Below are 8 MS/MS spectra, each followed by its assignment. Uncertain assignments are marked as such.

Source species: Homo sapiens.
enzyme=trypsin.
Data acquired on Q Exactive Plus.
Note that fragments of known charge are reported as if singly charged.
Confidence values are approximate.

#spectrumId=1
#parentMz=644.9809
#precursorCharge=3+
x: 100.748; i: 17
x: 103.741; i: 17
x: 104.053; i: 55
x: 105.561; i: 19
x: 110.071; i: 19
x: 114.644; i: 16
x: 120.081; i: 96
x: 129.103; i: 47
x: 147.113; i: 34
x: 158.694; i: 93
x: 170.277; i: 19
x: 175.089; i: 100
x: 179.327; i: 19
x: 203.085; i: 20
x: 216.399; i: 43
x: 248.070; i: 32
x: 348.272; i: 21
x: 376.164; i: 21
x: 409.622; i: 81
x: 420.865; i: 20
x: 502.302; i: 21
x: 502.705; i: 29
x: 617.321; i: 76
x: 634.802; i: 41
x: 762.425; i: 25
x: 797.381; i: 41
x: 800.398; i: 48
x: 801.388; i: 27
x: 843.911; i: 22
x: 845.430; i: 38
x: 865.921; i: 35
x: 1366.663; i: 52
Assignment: MALNHPYFNDLDNQIK
Estimated confidence: very likely
Assigned peaks: 104.053 [Imm-M] | 110.071 [Imm-H] | 120.081 [Imm-F] | 129.103 [y1-18] | 147.113 [y1] | 175.089 [a2] | 203.085 [b2] | 502.302 [y4] | 617.321 [y5] | 845.430 [y7] | 865.921 [y14(2+)] | 1366.663 [y11]

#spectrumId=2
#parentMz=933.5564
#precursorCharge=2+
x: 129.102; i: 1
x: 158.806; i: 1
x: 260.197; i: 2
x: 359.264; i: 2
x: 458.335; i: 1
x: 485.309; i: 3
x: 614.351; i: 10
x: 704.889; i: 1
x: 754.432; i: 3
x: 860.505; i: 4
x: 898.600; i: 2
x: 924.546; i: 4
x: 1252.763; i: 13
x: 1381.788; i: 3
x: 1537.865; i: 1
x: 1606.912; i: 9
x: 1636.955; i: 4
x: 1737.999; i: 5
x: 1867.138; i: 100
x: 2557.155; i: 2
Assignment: KTVGVEPAADGKGVVVVIK
Estimated confidence: near certain
Assigned peaks: 129.102 [y1-18] | 260.197 [y2] | 359.264 [y3] | 458.335 [y4] | 485.309 [b5] | 614.351 [b6] | 704.889 [b15(2+)] | 754.432 [b16(2+)] | 860.505 [b18(2+)] | 898.600 [y9] | 924.546 [precursor-18(2+)] | 1252.763 [y13] | 1381.788 [y14] | 1537.865 [y16] | 1606.912 [b17] | 1636.955 [y17] | 1737.999 [y18]

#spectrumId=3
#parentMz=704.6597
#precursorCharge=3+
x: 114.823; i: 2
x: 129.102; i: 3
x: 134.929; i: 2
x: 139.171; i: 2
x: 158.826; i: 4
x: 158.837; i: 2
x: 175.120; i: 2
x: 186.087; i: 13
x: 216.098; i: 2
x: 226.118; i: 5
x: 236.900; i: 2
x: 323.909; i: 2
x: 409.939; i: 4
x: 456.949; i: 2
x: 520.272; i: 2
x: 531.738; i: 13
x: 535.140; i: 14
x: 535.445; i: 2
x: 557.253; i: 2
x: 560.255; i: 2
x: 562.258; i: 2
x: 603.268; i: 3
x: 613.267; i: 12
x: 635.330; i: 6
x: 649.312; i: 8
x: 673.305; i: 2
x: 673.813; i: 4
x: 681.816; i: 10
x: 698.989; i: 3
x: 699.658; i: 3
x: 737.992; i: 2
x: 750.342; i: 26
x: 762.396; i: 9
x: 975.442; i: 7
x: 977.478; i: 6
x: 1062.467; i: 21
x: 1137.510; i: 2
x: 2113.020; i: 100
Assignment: KSGSQDFPQC(cam)NTIENTGTK
Estimated confidence: very likely
Assigned peaks: 129.102 [y1-18] | 520.272 [y5] | 560.255 [y10-18(2+)] | 603.268 [b6] | 649.312 [y6] | 673.305 [y12-17(2+)] | 673.813 [y12-17(2+) isotope] | 681.816 [y12(2+)] | 698.989 [precursor-17(3+)] | 750.342 [b7] | 762.396 [y7] | 975.442 [b9] | 977.478 [y9] | 1137.510 [y10]

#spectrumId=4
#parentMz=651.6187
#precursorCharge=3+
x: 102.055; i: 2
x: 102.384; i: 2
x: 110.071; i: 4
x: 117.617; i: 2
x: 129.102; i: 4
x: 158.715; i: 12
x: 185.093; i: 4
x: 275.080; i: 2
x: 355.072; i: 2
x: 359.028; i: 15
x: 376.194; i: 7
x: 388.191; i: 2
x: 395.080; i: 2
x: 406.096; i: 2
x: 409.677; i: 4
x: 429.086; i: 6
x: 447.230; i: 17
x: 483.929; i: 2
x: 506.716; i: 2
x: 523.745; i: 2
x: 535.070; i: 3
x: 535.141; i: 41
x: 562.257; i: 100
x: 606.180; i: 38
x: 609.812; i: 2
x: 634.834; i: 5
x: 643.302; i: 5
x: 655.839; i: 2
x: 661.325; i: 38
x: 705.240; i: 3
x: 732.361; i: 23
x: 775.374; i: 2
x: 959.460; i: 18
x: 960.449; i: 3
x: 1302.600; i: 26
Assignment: NC(cam)SASTSQASPSPC(cam)ITER
Estimated confidence: toss-up
Assigned peaks: 102.055 [Imm-E] | 275.080 [b2] | 388.191 [y6(2+)] | 523.745 [y9(2+)] | 775.374 [y6] | 959.460 [y8]

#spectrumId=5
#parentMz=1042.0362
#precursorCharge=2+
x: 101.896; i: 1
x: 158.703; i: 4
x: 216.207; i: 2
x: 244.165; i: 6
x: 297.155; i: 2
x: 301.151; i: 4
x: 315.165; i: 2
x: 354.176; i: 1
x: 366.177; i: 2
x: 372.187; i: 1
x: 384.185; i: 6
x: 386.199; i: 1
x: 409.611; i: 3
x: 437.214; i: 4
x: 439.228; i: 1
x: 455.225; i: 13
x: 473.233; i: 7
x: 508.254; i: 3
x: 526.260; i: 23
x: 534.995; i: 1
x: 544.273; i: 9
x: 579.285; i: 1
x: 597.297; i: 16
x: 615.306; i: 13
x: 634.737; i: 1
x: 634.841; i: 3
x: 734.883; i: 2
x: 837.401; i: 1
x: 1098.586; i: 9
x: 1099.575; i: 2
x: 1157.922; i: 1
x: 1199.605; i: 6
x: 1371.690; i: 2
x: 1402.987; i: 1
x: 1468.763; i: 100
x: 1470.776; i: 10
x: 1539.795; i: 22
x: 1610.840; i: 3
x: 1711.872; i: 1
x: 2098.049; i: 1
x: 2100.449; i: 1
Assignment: AASAATAAPTATPAAQESGTIPK
Estimated confidence: very likely
Assigned peaks: 244.165 [y2] | 301.151 [b4] | 315.165 [int. AATA] | 354.176 [b5-18] | 372.187 [b5] | 455.225 [b6-18] | 473.233 [b6] | 526.260 [b7-18] | 544.273 [b7] | 597.297 [b8-18] | 615.306 [b8] | 734.883 [y15(2+)] | 1098.586 [y11] | 1199.605 [y12] | 1371.690 [y14] | 1468.763 [y15] | 1539.795 [y16] | 1610.840 [y17] | 1711.872 [y18]

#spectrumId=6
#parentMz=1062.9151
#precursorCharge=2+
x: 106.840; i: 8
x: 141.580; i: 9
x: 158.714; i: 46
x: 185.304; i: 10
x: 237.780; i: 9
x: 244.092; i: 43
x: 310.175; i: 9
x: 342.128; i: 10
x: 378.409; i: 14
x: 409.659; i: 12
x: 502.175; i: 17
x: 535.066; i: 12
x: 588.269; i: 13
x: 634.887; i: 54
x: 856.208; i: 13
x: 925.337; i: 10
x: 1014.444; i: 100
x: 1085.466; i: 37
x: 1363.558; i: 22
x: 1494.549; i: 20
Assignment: DQEEEMDYAPDDVYDYK
Estimated confidence: very likely
Assigned peaks: 244.092 [b2] | 310.175 [y2] | 502.175 [b4] | 588.269 [y4] | 1014.444 [y8] | 1085.466 [y9] | 1363.558 [y11]

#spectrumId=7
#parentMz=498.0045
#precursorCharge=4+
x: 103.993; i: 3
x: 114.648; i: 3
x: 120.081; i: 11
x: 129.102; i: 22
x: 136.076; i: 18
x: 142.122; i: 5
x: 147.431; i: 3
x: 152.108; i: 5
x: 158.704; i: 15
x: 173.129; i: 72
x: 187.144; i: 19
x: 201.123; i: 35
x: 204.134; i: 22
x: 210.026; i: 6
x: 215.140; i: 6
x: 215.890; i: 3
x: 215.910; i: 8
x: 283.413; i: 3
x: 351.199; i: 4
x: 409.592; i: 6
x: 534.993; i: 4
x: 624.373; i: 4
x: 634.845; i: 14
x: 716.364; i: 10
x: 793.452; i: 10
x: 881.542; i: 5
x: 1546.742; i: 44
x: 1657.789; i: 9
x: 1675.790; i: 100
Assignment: LTVEDLEKERDFYFGK
Estimated confidence: very likely
Assigned peaks: 120.081 [Imm-F] | 129.102 [y1-18] | 136.076 [Imm-Y] | 173.129 [int. TV-28] | 187.144 [a2] | 201.123 [int. TV] | 204.134 [y2] | 215.140 [b2] | 351.199 [y3] | 716.364 [y11(2+)] | 1546.742 [y12] | 1657.789 [y13-18] | 1675.790 [y13]

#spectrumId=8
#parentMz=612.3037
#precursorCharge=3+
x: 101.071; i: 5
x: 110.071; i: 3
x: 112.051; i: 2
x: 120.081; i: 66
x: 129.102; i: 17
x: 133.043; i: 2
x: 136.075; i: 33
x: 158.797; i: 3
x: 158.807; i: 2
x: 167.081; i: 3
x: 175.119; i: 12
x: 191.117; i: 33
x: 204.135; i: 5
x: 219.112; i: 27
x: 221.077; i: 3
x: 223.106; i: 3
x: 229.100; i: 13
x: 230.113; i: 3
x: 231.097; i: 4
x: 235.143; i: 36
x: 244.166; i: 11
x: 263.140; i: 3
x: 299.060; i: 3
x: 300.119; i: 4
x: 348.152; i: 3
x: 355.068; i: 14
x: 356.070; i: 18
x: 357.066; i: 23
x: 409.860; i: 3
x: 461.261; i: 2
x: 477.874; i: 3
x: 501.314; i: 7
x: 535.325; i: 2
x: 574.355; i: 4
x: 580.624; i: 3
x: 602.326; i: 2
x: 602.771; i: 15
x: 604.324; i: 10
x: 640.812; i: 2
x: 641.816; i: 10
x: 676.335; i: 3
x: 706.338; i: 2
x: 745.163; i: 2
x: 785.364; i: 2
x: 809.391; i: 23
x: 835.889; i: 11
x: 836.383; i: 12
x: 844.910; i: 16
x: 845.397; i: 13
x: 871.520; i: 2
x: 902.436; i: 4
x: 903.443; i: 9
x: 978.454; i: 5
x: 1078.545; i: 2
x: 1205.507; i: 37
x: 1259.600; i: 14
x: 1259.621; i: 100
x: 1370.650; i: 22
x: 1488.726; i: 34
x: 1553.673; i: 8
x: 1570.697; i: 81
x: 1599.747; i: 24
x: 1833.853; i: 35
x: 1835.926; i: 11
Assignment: KHTGEKPYEC(cam)KLC(cam)GK
Estimated confidence: toss-up
Assigned peaks: 110.071 [Imm-H] | 129.102 [y1-18] | 133.043 [Imm-C(cam)] | 136.075 [Imm-Y] | 204.135 [y2] | 641.816 [y10(2+)] | 706.338 [y11(2+)] | 785.364 [y13(2+)] | 835.889 [b14-18(2+)] | 836.383 [b14-17(2+)] | 844.910 [b14(2+)] | 845.397 [y14-17(2+)]